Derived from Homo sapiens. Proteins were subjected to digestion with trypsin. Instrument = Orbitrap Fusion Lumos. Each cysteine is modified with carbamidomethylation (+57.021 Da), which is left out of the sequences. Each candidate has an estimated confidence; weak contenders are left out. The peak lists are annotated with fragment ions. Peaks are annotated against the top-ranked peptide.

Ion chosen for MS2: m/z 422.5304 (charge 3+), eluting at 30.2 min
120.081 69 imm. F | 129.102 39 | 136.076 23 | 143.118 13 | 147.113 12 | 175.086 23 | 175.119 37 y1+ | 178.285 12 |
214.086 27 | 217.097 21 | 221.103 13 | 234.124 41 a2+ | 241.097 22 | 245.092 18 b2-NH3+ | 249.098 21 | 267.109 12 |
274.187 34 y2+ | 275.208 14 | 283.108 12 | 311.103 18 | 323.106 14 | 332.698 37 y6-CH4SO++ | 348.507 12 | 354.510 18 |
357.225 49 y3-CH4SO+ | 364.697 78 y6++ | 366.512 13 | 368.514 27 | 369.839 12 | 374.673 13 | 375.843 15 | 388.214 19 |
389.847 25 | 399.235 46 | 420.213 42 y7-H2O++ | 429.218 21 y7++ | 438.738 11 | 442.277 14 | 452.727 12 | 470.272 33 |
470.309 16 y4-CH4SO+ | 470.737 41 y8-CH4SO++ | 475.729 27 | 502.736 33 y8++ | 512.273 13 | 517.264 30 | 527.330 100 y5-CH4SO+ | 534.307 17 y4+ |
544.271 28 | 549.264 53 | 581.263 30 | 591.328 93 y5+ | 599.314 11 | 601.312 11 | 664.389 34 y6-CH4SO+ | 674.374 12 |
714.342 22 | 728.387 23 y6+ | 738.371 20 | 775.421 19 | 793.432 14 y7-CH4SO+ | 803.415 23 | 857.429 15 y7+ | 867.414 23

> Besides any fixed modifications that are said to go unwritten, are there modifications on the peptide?
Yes. Modification list: oxidation on M3 and oxidation on M8.

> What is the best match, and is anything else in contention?
NFM(ox)EHGLM(ox)VR
Match probability: 0.99

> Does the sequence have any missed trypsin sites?
Missed sites: 0.

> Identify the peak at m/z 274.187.
m/z 274.187 is due to y2+, that is, the last 2 residues (VR), charge 1+.

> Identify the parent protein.
UV radiation resistance-associated gene protein (UVRAG, Q9P2Y5), residues 456 to 465.

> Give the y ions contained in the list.
y1, y2, y4, y5, y6, y7 and y8.